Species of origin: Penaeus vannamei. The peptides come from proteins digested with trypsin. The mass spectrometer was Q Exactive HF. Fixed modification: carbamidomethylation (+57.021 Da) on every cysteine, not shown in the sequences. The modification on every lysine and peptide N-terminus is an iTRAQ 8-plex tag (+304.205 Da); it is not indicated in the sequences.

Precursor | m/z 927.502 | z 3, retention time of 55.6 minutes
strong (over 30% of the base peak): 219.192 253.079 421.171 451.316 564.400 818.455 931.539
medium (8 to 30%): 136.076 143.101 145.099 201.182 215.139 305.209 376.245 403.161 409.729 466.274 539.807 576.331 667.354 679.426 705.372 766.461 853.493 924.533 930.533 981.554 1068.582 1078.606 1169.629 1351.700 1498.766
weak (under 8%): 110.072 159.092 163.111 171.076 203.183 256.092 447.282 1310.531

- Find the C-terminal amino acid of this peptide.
  Lysine, symbol K.

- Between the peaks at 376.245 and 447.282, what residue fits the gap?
  The two peaks differ by 71.037; this matches alanine (A), residue mass 71.037.

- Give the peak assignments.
  - 451.316: y1
- 564.400: y2
- 679.426: y3
- 766.461: y4
- 853.493: y5
- 924.533: y6
- 981.554: y7
- 1068.582: y8
- 1169.629: y9
- 376.245: b1
- 447.282: b2
- 576.331: b3
- 705.372: b4
- 818.455: b5
- 931.539: b6
- 1078.606: b7
- 1351.700: b10
- 1498.766: b11
- 215.139: IT internal
- 421.171: FGTD internal

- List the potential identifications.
  #1 AAEELIFGTDFITSGASSDLK, probability 0.99

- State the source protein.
  Putative ATP-dependent zinc metalloprotease YME1-like (C7M84_022963, A0A3R7PVF4), residues 164 to 184.

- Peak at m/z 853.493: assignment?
  m/z 853.493 is due to y5, that is, the last 5 residues (SSDLK), charge 1+.